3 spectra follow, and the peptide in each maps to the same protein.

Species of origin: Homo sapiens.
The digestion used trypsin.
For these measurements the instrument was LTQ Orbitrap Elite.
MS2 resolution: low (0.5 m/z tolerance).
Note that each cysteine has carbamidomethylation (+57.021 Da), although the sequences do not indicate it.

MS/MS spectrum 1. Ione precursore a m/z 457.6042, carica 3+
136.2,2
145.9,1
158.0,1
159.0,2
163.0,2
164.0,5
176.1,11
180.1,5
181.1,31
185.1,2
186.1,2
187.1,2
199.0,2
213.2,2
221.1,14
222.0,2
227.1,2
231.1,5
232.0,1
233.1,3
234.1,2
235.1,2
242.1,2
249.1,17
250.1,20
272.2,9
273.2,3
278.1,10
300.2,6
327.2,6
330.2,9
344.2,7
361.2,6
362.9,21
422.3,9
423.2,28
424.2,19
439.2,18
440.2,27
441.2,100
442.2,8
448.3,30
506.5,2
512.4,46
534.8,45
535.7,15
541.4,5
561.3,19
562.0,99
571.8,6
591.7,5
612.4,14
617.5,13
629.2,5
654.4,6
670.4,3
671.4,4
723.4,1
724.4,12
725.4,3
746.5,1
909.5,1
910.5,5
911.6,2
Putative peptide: FTVISVPHLPEK[Label:2H(4)]
ID confidence: 0.99
Fragment matches:
221.1 a2
249.1 b2
330.2 b3-H2O
362.9 y6++
441.2 b8++
512.4 y9++
562.0 y10++
612.4 y11++
724.4 y6
725.4 y6 isotope
910.5 y8
911.6 y8 isotope

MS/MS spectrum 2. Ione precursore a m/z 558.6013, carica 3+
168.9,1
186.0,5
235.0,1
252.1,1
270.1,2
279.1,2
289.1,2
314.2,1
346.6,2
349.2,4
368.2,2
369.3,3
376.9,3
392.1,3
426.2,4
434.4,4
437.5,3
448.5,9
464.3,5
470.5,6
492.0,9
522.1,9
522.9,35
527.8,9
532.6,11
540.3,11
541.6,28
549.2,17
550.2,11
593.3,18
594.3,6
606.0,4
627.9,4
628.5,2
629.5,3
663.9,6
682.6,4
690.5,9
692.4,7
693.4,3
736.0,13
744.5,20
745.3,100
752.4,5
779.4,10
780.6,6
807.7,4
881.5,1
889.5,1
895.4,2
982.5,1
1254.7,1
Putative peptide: ANPHPFACSVEDPTK[Label:2H(4)]
ID confidence: 0.99
Fragment matches:
186.0 b2
346.6 y6++
349.2 y3
448.5 b8++
464.3 y4
470.5 y8++
492.0 b9++
532.6 b10-H2O++ or b10-NH3++
541.6 b10++
593.3 y5
594.3 y5 isotope
606.0 b11++
627.9 y11++
692.4 y6
693.4 y6 isotope
736.0 y13-H2O++
745.3 y13++
779.4 y7
780.6 y7 isotope
895.4 b8
982.5 b9
1254.7 y11

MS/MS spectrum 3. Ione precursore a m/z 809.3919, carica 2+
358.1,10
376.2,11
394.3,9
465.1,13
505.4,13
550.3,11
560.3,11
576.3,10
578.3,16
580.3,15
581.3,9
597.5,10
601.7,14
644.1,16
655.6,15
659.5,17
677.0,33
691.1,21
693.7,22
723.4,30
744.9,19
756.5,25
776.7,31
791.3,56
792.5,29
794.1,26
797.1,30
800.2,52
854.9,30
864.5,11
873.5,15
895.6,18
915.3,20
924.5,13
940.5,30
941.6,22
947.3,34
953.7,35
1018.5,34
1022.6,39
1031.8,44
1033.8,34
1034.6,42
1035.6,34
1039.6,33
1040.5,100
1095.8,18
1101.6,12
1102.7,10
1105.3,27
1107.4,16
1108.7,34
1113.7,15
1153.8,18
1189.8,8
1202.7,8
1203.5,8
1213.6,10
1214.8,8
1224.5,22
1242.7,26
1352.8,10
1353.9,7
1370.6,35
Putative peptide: TYEAIGEMFAEQPK[Label:2H(4)]
ID confidence: 0.99
Fragment matches:
358.1 y3-H2O
376.2 y3 or b3-H2O
394.3 b3
465.1 b4
505.4 y4
550.3 a5
560.3 b5-H2O
576.3 y5
578.3 b5
723.4 y6
800.2 prec-H2O++
895.6 b8
1040.5 y9
1113.7 b10
1153.8 y10
1224.5 b11-H2O or y11
1242.7 b11
1370.6 b12

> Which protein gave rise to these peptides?
Sorting nexin-33 (SNX33, Q8WV41).

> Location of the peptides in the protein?
ANPHPFACSVEDPTK (225-239), FTVISVPHLPEK (281-292), TYEAIGEMFAEQPK (449-462).

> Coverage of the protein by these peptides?
41 of 574 residues; coverage 7%.